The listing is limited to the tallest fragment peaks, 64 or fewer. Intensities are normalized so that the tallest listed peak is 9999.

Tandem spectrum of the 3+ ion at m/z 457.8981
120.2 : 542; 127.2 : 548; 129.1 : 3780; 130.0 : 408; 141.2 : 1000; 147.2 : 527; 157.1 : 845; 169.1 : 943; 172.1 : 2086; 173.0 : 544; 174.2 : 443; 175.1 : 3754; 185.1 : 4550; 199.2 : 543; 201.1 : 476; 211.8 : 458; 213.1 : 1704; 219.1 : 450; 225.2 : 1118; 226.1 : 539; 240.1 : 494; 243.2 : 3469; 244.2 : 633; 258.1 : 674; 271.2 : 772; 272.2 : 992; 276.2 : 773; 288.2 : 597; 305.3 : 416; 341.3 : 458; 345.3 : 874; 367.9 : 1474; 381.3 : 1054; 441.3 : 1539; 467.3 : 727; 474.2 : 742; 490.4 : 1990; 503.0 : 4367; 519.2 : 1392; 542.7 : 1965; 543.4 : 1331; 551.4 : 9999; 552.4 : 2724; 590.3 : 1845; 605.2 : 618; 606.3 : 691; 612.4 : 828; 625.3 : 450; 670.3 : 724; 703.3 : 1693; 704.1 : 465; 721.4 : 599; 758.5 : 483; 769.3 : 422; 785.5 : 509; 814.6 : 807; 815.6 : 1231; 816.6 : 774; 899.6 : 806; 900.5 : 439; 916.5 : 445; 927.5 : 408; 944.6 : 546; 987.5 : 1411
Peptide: GGGVPAGDRDAMLR
Match confidence: high, 99%
Monoisotopic mass: 1370.6725 Da | Intensity explained: 40% | Bonds covered: 8 of 13 | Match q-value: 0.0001 | From protein: Alpha-methylacyl-CoA racemase (MSMEI_5050, I7GEX0) | Taxon: Mycolicibacterium smegmatis | Neutral mass: 1370.672 Da | Residues the ladder does not order: G7-D8, R9-D10, A11-M12
Assignments: 175.1 y1 | 288.2 y2 | 490.4 y4 | 381.3 y6²⁺ | 467.3 y8²⁺ | 503.0 y9²⁺ | 551.4 y10²⁺ | 172.1 b3 | 157.1 y1-H2O | 987.5 y9-NH3 | 590.3 b13-H2O²⁺ | 243.2 a4

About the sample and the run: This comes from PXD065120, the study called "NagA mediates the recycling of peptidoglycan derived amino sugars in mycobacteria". Taxonomy: Mycolicibacterium smegmatis. Proteolytic enzyme: trypsin. Acquisition was done on Orbitrap Fusion. The fragment scans are low resolution (about ±0.5 m/z).